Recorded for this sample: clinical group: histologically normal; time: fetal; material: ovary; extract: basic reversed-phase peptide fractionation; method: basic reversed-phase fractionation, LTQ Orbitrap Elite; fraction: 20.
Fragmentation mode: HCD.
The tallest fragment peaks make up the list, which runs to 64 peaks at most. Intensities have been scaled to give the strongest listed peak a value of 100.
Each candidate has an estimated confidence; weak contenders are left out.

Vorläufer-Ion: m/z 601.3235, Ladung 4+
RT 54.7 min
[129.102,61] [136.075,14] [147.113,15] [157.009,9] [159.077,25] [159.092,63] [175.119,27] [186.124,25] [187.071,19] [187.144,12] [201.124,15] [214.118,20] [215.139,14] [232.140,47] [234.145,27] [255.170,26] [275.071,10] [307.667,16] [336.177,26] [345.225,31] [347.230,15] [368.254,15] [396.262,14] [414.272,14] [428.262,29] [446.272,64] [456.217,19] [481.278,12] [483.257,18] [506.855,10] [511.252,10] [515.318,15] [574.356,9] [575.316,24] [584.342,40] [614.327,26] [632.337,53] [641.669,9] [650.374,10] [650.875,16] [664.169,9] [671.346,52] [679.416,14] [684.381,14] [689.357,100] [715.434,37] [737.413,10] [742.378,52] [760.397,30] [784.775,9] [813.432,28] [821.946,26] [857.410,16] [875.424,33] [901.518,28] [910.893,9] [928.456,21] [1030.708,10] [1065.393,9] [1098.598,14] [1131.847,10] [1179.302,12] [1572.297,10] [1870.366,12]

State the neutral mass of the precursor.
In daltons, 2401.265, from (m/z − 1.00728) × 4.

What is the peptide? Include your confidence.
KATITSLWGKVNVEDAGGETLGR, very strong, 99%

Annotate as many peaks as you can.
int(DA-CO) 159.077
Imm-W 159.092
y1 175.119
int(GK) 186.124
int(DA) 187.071
int(TI-CO) 187.144
int(SL) 201.124
int(VN) 214.118
int(TI) 215.139
y2 232.140
y6-H2O(2+) 307.667
y7-H2O(2+) 336.177
y3 345.225
b4-H2O 396.262
b4 414.272
y4-H2O 428.262
y4 446.272
b5 515.318
y5 575.316
b6-H2O 584.342
y6-H2O 614.327
y6 632.337
b12(2+) 650.374
b12(2+) 13C 650.875
y7-H2O 671.346
y7 689.357
b7 715.434
y8-H2O 742.378
y8 760.397
b15-NH3(2+) 813.432
b15(2+) 821.946
y9-H2O 857.410
y9 875.424
b8 901.518

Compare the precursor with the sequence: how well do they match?
The m/z calculates to 601.3223, so the error is +2.0 ppm.

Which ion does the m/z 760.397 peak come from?
It is y8 at m/z 760.397: the last 8 residues (AGGETLGR), charge 1+.